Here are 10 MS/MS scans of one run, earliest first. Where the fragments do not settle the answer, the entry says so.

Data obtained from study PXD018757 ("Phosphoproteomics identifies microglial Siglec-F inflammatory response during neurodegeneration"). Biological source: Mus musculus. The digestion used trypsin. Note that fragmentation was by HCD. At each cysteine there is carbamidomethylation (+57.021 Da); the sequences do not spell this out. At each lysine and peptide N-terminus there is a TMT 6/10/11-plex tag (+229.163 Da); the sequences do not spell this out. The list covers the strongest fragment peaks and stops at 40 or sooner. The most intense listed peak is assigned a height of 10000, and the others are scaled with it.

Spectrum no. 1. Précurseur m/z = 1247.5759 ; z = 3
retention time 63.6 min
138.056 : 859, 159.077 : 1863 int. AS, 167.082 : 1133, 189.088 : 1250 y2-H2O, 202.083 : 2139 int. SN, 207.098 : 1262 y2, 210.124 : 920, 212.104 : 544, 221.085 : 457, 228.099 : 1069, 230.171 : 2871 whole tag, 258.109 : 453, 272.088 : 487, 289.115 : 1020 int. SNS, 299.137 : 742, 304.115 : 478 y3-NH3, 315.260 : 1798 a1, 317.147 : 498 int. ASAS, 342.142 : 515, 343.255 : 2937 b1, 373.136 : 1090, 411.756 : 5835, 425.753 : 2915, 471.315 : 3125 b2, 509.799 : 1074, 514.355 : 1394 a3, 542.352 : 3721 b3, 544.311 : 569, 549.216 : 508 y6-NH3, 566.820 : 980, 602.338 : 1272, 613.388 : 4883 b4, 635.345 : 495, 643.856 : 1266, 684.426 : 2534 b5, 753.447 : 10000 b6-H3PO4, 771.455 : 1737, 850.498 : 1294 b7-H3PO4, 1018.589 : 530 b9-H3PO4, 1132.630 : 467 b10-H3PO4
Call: IQAAAS[+79.9663]PPANATAASDTNAGDRGQTNNAASASASNST, 0.90
Precursor mass error: +4.9 ppm

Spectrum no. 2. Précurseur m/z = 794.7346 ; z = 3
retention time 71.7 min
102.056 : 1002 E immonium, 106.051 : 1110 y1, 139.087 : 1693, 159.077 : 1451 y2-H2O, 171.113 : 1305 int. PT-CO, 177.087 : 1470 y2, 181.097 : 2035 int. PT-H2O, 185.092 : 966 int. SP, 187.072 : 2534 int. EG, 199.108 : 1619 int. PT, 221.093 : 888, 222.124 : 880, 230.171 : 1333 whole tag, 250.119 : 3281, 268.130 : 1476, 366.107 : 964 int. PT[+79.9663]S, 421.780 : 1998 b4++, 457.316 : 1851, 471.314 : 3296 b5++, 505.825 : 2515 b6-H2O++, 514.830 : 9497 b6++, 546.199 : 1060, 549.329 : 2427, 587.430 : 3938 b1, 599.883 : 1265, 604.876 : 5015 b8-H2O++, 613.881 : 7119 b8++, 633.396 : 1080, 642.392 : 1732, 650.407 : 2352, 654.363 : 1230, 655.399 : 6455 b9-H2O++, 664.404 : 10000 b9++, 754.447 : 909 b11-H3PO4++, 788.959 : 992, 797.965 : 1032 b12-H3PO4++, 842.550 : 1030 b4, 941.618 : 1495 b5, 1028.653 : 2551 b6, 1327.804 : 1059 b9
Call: KPASVSPTTPT[+79.9663]SPTEGEAS, 0.45; KPASVSPTTPTS[+79.9663]PTEGEAS, 0.40; KPASVSPTT[+79.9663]PTSPTEGEAS, 0.10
Same sequence; the site is what is uncertain.

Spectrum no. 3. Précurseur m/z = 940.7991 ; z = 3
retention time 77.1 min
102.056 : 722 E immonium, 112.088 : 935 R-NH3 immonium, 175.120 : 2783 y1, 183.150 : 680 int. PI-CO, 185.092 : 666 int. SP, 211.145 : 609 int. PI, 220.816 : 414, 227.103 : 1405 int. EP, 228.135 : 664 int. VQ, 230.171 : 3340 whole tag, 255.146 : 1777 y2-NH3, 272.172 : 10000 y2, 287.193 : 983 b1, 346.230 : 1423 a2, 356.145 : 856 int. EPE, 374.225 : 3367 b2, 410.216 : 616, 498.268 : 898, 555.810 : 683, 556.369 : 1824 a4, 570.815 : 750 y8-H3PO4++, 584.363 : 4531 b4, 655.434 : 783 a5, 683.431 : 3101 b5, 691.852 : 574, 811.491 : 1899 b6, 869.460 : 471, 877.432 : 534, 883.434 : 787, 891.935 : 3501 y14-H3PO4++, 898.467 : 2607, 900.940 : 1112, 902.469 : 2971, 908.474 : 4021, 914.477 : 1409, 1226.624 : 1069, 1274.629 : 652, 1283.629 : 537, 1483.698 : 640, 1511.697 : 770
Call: GSPIVQEPEEASEPKEESS[+79.9663]PR, 0.85; GSPIVQEPEEASEPKEES[+79.9663]SPR, 0.05
Same sequence; the site is what is uncertain.
Precursor mass error: +4.3 ppm

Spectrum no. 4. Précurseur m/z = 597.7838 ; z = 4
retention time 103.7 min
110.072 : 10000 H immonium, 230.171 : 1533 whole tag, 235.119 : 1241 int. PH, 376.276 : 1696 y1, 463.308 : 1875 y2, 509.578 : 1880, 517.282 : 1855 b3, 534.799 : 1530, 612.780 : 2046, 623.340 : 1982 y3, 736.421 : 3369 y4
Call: GTEDGSGSPHS[+79.9663]PPHLCSK, 0.45; GTEDGSGS[+79.9663]PHSPPHLCSK, 0.35; GTEDGS[+79.9663]GSPHSPPHLCSK, 0.10
Same sequence; the site is what is uncertain.

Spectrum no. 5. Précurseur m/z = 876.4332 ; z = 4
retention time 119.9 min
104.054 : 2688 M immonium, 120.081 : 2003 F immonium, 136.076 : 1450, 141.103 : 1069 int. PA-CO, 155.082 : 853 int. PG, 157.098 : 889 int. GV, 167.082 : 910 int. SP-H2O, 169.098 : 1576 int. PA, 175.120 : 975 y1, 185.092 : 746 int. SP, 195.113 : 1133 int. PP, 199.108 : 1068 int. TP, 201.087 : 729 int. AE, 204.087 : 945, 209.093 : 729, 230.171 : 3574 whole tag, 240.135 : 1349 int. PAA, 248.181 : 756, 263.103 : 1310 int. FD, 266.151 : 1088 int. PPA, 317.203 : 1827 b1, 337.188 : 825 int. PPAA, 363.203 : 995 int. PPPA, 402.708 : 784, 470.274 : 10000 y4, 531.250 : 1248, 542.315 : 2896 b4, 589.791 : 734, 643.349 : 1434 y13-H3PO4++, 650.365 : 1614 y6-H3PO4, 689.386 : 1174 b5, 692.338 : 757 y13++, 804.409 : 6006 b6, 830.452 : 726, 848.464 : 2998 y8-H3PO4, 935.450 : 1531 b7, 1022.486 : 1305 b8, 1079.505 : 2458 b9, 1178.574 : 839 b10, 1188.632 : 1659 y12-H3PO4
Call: SPGAFDMSGVGGSLAESVGSPPPAATPTPT[+79.9663]PPTR, 0.80; SPGAFDMSGVGGSLAESVGSPPPAATPT[+79.9663]PTPPTR, 0.10
Same sequence; the site is what is uncertain.

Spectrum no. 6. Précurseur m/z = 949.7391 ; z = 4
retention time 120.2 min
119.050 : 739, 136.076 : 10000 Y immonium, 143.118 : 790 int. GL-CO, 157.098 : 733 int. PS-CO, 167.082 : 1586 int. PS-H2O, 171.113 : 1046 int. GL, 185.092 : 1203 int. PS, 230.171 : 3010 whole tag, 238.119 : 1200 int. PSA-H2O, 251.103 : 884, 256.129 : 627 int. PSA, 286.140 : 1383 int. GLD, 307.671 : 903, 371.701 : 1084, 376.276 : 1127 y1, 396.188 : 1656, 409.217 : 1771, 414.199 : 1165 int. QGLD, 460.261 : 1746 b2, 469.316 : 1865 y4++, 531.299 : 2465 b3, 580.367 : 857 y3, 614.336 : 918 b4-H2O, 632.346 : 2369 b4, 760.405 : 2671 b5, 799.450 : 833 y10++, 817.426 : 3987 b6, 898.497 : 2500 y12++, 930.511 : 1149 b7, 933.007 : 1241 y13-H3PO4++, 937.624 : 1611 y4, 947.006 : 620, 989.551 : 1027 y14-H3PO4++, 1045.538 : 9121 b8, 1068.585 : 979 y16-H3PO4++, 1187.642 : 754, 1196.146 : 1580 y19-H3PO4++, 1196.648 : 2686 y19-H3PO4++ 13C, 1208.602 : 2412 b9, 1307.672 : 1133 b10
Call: TEATQGLDYVPSAGTIS[+79.9663]PTSSLEEDKGFK, 0.98
Precursor mass error: +4.2 ppm

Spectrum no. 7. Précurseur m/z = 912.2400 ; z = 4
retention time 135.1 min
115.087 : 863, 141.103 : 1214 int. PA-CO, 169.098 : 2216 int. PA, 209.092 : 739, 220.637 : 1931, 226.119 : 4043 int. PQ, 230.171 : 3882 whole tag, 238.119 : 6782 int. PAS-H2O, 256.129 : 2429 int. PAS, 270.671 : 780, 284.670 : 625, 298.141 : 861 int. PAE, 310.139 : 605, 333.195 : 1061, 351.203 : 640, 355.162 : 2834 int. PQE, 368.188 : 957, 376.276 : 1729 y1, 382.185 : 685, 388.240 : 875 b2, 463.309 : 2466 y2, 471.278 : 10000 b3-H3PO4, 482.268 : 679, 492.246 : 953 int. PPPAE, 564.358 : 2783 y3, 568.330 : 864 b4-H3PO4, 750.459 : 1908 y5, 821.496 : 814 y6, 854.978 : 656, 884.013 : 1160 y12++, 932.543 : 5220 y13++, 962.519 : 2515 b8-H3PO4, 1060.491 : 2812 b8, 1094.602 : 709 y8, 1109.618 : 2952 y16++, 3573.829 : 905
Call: SAT[+79.9663]PPPAEPASLPQEPPKAFSWASVTSK, 0.90
Precursor mass error: +5.7 ppm

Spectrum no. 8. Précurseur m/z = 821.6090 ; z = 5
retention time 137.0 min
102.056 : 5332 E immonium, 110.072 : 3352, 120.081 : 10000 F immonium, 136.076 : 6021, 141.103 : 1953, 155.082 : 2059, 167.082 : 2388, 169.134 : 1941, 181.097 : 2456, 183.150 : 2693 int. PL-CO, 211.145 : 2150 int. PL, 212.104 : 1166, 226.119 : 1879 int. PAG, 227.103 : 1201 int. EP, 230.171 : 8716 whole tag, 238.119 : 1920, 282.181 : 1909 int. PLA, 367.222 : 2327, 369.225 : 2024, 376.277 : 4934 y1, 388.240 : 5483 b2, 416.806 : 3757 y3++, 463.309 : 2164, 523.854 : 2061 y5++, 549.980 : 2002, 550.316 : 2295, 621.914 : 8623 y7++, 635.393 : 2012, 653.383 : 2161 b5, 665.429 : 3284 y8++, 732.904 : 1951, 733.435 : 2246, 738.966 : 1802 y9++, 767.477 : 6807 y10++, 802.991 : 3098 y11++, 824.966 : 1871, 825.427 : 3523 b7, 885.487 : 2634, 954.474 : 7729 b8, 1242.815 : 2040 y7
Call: SAPPAGDEPLAETES[+79.9663]ES[+79.9663]EAELAGFSPVVDVKK, 0.35; SAPPAGDEPLAET[+79.9663]ES[+79.9663]ESEAELAGFSPVVDVKK, 0.25; SAPPAGDEPLAET[+79.9663]ESES[+79.9663]EAELAGFSPVVDVKK, 0.25
Same sequence; the site is what is uncertain.

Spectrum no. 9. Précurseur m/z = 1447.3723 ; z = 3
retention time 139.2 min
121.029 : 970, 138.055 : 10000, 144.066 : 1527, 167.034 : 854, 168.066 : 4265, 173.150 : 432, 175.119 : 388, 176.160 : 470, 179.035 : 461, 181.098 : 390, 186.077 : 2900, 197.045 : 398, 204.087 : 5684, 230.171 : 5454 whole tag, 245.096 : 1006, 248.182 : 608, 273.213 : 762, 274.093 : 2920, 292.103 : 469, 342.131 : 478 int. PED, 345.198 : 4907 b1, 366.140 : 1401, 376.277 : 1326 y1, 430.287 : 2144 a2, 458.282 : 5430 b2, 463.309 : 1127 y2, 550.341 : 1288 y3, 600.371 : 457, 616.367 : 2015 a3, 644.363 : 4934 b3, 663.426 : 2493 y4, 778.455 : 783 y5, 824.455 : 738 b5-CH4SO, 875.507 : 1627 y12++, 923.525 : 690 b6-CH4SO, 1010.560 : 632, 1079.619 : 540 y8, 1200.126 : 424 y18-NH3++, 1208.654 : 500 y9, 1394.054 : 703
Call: DLWPM[+15.9949]VS[+79.9663]PEDTQSLSFSEESPSKETSLDISSK, 0.55; DLWPM[+15.9949]VSPEDTQSLSFSEES[+79.9663]PSKETSLDISSK, 0.15
Same sequence; the site is what is uncertain.

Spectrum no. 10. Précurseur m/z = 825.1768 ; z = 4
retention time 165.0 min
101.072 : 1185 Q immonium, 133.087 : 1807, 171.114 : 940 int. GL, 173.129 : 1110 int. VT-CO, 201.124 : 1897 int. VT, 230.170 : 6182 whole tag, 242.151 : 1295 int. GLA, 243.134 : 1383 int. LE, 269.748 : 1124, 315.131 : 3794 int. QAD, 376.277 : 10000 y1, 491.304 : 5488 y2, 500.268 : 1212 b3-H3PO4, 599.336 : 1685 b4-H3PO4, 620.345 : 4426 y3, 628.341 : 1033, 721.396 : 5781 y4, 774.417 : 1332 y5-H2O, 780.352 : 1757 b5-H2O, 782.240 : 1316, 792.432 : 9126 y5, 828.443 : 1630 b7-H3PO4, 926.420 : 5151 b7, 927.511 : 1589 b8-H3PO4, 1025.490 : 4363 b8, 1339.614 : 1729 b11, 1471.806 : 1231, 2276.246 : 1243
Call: SNS[+79.9663]VTAGVQADLELEGLAGLATVATEDK, 0.70; S[+79.9663]NSVTAGVQADLELEGLAGLATVATEDK, 0.20
Same sequence; the site is what is uncertain.